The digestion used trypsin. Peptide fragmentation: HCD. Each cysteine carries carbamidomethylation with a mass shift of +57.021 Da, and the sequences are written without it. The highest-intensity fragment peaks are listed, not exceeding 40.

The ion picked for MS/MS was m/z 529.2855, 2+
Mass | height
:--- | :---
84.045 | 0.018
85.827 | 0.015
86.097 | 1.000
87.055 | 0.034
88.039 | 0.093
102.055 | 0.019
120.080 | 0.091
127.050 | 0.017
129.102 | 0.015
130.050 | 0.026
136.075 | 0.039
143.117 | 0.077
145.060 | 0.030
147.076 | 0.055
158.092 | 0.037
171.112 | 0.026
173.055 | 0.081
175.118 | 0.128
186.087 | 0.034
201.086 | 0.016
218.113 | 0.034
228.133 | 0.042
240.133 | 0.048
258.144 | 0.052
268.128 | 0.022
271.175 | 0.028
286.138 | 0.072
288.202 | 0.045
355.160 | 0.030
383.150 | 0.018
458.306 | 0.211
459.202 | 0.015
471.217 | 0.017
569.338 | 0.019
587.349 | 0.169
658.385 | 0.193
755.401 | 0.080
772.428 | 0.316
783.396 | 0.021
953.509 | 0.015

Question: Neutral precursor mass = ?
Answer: In daltons, 1056.556, from (m/z − 1.00728) × 2.

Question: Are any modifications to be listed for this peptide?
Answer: No, there is none to report.

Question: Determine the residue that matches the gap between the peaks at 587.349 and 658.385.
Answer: The residue mass of alanine (A) is 71.037, which matches the gap of 71.036.

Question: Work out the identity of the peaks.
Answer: y(1) (175.118), y(2) (288.202), y(4) (458.306), y(5) (587.349), y(6) (658.385), y(7) (772.428), b(2) (173.055), b(3) (286.138), b(5) (471.217), y(1)-NH3 (158.092), y(2)-NH3 (271.175), y(5)-H2O (569.338), y(7)-NH3 (755.401), b(3)-H2O (268.128), a(1) (88.039), a(2) (145.060), a(3) (258.144), internal GL-CO (143.117), internal GL (171.112), internal NA (186.087), internal AE (201.086), internal LN (228.133), imm. E-H2O (84.045), imm. L/I (86.097), imm. N (87.055), imm. E (102.055)

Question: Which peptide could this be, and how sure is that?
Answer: DGLNAEGLLR (confident)